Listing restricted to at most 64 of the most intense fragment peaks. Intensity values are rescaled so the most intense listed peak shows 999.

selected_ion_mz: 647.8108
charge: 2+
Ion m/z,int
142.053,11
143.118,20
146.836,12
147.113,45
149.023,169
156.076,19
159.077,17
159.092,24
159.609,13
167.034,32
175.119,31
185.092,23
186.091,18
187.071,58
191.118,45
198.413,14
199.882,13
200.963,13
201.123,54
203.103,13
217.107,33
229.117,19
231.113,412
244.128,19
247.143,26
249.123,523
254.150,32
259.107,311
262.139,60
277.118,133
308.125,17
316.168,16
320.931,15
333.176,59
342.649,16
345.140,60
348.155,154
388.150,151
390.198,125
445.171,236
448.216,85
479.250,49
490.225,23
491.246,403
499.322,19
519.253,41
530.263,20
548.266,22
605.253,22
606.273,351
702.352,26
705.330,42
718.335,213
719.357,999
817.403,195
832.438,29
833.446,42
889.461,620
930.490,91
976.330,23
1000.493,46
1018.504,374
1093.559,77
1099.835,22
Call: EFEGILDTGADK - firm, 99%
Modified residues: none; Chemical formula: C56H87N13O22; Monoisotopic mass: 1293.6089 Da; Mass error: -1.4 ppm; Matched intensity: 68%; Bond coverage: 10 of 11; Protein's organism: Mus musculus; Neutral mass: 1293.607 Da; Residues whose order the peaks leave open: E1-F2
Assignments: 147.113 y1 | 262.139 y2 | 333.176 y3 | 390.198 y4 | 491.246 y5 | 606.273 y6 | 719.357 y7 | 832.438 y8 | 889.461 y9 | 1018.504 y10 | 277.118 b2 | 244.128 y2-H2O | 1000.493 y10-H2O | 259.107 b2-H2O | 388.150 b3-H2O | 445.171 b4-H2O | 249.123 a2 | 159.077 internal TG | 187.071 internal EG | 201.123 internal LD-CO | 229.117 internal LD | 345.140 internal DTGA

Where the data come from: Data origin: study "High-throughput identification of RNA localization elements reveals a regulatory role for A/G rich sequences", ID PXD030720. The sample originates from Mus musculus. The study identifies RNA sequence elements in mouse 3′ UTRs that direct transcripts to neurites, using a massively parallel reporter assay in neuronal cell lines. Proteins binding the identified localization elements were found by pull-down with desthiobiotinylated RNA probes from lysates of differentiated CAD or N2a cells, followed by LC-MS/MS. Conditions of this sample: material: RNA pull-down eluate from differentiated neuronal cell lysate; extract: desthiobiotinylated RNA affinity purification. The peptides come from proteins digested with trypsin. Instrument | Q Exactive HF. Peaks come from MaxQuant's processed lists, in which most multiply charged fragments are given as 1+.